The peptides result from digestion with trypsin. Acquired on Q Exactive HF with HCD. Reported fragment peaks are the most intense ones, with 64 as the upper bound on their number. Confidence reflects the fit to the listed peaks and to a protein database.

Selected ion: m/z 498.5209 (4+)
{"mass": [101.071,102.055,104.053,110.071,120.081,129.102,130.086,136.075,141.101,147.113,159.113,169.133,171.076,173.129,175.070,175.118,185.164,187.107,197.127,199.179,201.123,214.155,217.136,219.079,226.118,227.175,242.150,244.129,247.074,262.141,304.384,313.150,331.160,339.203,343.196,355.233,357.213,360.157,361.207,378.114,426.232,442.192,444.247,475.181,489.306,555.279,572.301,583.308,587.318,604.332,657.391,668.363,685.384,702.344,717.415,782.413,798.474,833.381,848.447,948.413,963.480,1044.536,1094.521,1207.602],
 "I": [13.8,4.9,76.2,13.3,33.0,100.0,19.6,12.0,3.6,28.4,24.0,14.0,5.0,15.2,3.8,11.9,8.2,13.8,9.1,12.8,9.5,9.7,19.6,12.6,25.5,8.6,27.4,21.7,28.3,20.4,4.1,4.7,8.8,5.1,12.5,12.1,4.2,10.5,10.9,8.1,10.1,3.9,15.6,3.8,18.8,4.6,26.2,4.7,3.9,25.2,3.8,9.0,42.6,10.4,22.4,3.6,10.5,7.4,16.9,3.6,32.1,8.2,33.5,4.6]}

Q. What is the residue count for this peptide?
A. Residues: 17.

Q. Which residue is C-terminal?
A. Lysine, i.e. K.

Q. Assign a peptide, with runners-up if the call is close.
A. VSDKIQLIMN(+0.98)MLDKVDK - 0.99

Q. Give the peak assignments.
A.
- imm. Q, 101.071
- imm. M, 104.053
- y1-H2O, 129.102
- y1-NH3, 130.086
- y1, 147.113
- a2, 159.113
- b2, 187.107
- LI-CO internal, 199.179
- IQ-CO internal, 214.155
- MN(+0.98)-CO internal, 219.079
- LI internal, 227.175
- IQ internal, 242.150
- y2-H2O, 244.129
- MN(+0.98) internal, 247.074
- y2, 262.141
- SDK-H2O internal, 313.150
- SDK internal, 331.160
- y3-H2O, 343.196
- IQL internal, 355.233
- DKI internal, 357.213
- IMN(+0.98) internal, 360.157
- y3, 361.207
- MN(+0.98)M internal, 378.114
- SDKI internal, 444.247
- N(+0.98)MLD internal, 475.181
- y4, 489.306
- b10++, 572.301
- y5, 604.332
- y6, 717.415
- y7, 848.447
- y8, 963.480
- y9, 1094.521
- y10, 1207.602

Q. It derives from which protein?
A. Phosphoglycerate kinase (PCOR1329_LOCUS33388, A0ABN9SX05, Prorocentrum cordatum), residues 217 to 233.

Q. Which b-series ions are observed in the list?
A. b2 and b10.